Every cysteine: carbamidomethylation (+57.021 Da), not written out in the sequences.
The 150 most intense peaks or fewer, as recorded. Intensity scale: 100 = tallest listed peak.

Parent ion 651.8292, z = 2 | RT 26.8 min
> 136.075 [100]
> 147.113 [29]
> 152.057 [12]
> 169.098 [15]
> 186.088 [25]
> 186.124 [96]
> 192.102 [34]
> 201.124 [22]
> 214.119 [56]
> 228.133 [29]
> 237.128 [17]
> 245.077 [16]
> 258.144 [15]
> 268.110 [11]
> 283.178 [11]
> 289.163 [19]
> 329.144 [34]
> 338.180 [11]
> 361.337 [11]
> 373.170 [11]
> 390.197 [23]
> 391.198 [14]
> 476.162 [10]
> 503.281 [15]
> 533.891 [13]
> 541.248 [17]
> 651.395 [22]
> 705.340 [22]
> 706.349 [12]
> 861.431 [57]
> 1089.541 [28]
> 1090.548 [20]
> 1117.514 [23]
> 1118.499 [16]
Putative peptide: NVDIGVSDINEK - almost certain, 99%
Mods: none | Molecular formula: C54H91N15O22 | Calculated monoisotopic mass: 1301.6463 Da | Error: -1.9 ppm | Intensity explained: 52% | Cleavages seen: 7 of 11 | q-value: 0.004 | Termini: one end was not made by the enzyme | Order not shown by the fragments: N1-V2, G5-V6, S7-D8, N10-E11
Fragment annotation:
- y1, 147.113
- a2, 186.124
- b2, 214.119
- internal IN, 228.133
- y2-H2O, 258.144
- b3, 329.144
- y3-NH3, 373.170
- y3, 390.197
- y4, 503.281
- y6, 705.340
- y6 13C, 706.349
- y8, 861.431
- y10, 1089.541
- y10 13C, 1090.548

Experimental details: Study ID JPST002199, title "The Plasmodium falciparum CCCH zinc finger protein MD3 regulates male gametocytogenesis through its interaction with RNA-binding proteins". Sample details: organism: Plasmodium falciparum. Proteolysis: trypsin. MS2 fragmentation method: HCD.